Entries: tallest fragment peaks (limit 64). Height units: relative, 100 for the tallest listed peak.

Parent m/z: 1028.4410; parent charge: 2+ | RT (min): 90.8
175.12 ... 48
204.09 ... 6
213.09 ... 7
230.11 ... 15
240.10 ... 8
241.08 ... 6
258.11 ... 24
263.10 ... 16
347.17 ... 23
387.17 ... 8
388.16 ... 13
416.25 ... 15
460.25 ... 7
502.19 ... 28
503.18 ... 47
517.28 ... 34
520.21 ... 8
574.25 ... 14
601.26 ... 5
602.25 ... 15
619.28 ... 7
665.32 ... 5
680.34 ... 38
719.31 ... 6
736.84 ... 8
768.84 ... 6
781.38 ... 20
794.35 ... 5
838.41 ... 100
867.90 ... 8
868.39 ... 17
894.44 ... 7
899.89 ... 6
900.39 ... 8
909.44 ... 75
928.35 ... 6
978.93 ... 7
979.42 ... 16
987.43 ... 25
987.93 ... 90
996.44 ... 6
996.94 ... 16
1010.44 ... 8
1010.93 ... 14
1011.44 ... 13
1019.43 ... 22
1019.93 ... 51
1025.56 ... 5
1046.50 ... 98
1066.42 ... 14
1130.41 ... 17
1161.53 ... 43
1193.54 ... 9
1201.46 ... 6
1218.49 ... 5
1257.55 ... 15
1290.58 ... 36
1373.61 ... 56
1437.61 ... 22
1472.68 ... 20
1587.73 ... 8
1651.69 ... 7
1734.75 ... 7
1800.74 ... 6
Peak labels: 175.12 (y1+), 347.17 (y3+), 460.25 (y4+), 517.28 (y5+), 680.34 (y6+), 781.38 (y7+), 838.41 (y8+), 909.44 (y9+), 1046.50 (y10+), 1161.53 (y11+), 1290.58 (y12+), 1437.61 (y13+), 719.31 (y13++), 768.84 (y14++), 1651.69 (y15+), 899.89 (y16++), 258.11 (b2+), 520.21 (b4+), 619.28 (b5+), 1218.49 (b10+), 1373.61 (y13-CH4SO+), 1472.68 (y14-CH4SO+), 736.84 (y14-CH4SO++), 867.90 (y16-CH4SO++), 240.10 (b2-H2O+), 241.08 (b2-NH3+), 387.17 (b3-H2O+), 388.16 (b3-NH3+), 502.19 (b4-H2O+), 503.18 (b4-NH3+), 601.26 (b5-H2O+), 602.25 (b5-NH3+), 1130.41 (b9-NH3+), 230.11 (a2+), 996.44 (precursor-CH4SO++), 1019.43 (precursor-H2O++), 1019.93 (precursor-NH3++), 263.10 (int(FD)), 900.39 (y16++ 13C)
Peptide call: QEFDVM[Oxidation]EDHAGTYGLGDR
Reliability: 99%
PTMs: oxidation on M6
Theoretical neutral mass: 2054.8640 Da
Precursor error: +1.7 ppm
Bond coverage: 15 of 17
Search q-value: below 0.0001
Measured neutral mass: 2054.867 Da

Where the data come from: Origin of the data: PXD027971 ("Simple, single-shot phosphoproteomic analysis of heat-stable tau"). Species listed for the study: Macaca mulatta and Rattus norvegicus. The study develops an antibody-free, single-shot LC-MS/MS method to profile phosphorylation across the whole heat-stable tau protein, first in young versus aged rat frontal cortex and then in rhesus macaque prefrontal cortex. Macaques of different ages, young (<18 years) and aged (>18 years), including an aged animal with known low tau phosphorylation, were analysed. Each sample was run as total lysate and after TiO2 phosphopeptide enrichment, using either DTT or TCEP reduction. The sample: material: dorsolateral prefrontal cortex; time: 15.5 years of age; age group: young; extract: heat-stable fraction, total lysate (unenriched). Proteins were cut into peptides with trypsin. Acquired on Q Exactive.